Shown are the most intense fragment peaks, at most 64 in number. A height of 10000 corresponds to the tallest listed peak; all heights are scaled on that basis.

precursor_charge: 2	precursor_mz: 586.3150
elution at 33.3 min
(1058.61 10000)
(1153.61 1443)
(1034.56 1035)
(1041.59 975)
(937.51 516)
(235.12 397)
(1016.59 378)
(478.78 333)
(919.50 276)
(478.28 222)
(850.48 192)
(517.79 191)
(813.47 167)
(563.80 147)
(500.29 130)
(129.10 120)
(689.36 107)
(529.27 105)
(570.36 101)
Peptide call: HPSANRYLTL
How sure: 90%
Not ruled out: none in contention
Modified residues: none; Calculated mass: 1170.6146 Da; Precursor error: +0.8 ppm; From protein: Forkhead box protein M1 (FOXM1, Q08050); Residues the ladder does not order: A4-L10
Peak assignments:
y7 850.48
y8 937.51
y9 1034.56
y9(2+) 517.79
b2 235.12
y8-H2O 919.50

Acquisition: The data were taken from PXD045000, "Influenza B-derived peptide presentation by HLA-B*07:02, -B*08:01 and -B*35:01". Species: Homo sapiens. No enzymatic digestion preceded the measurement of these peptides. Spectra were acquired on Q Exactive.